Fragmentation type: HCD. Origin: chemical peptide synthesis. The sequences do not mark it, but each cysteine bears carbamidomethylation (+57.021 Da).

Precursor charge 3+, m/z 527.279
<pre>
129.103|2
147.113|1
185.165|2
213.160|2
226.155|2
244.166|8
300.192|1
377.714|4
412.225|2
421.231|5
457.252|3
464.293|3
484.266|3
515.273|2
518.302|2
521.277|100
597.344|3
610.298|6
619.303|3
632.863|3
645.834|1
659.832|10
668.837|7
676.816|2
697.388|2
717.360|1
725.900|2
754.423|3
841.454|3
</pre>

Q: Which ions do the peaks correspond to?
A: 129.103: y1-H2O+ | 147.113: y1+ | 226.155: y2-H2O+ | 244.166: y2+ | 464.293: y8++ | 484.266: y13+++ | 521.277: precursor-H2O+++ | 597.344: y10++ | 610.298: b11-H2O++ | 619.303: b11++ | 632.863: y11++ | 659.832: b12-H2O++ | 668.837: b12++ | 697.388: y12++ | 717.360: b13++ | 725.900: y13++

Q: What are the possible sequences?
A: EGEAHELRFPAVPK
How sure: 99%